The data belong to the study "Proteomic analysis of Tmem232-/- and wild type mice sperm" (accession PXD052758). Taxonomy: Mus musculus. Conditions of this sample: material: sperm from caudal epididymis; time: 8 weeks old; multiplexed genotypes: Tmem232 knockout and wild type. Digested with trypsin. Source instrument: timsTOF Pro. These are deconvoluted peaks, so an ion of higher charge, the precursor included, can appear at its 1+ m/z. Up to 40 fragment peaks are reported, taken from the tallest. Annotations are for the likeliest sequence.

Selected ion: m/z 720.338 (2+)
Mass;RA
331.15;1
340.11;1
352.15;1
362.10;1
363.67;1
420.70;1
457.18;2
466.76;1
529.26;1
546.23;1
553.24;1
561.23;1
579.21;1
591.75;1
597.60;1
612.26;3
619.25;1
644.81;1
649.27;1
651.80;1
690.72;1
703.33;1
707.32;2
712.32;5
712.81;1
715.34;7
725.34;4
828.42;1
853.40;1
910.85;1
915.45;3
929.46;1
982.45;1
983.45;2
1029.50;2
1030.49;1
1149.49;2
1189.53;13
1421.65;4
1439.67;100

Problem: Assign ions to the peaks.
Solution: 715.34 y6, 828.42 y7, 915.45 y8, 1029.50 y9, 1189.53 y10, 651.80 y11^2+, 612.26 b5, 725.34 b6, 853.40 b7, 982.45 b8, 707.32 b6-18, 1439.67 parent

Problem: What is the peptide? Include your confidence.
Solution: HLC[Carbamidomethyl]NSIQEAPDR
ID confidence: very high, 99%

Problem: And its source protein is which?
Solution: DNA segment, Chr 17, human D6S56E 5 (D17H6S56E-5, A0ABJ3HKP8), residues 393 to 404.

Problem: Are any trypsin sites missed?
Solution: The peptide contains none.